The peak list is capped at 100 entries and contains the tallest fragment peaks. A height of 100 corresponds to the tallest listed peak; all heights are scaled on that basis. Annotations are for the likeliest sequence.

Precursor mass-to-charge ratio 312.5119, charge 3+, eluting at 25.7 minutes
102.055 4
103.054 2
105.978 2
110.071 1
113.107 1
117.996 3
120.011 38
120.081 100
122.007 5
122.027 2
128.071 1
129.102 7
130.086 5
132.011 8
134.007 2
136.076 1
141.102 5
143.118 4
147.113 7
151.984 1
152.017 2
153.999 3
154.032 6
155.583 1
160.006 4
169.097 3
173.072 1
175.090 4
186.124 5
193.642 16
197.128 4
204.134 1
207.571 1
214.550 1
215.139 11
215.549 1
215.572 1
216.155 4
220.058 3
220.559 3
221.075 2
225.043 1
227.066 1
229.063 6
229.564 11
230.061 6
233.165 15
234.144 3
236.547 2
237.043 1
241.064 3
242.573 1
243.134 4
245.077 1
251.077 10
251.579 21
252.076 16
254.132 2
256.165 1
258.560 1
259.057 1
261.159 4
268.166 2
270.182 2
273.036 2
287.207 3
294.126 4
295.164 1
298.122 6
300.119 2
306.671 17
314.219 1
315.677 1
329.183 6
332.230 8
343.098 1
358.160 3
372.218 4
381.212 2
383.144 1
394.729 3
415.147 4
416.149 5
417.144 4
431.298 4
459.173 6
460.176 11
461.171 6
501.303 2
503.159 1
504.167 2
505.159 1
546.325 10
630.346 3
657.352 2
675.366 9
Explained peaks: 120.081: immonium F; 233.165: a2; 546.325: y4; 675.366: y5; 332.230: y2; 147.113: y1; 129.102: y1-H2O; 329.183: y5-H2O^2; 130.086: y1-NH3; 431.298: y3; 102.055: immonium E; 216.155: y3^2; 261.159: b2; 358.160: internal LED; 394.729: y6^2; 657.352: y5-H2O; 314.219: y2-H2O
Top candidate: FLEDVK(+57.02)K
ID confidence: moderate
Precursor neutral mass: 934.514 Da

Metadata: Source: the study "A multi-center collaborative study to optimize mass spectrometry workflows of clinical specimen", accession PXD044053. The sample was taken from Homo sapiens. The sample was digested using trypsin. Fragmentation was done with HCD.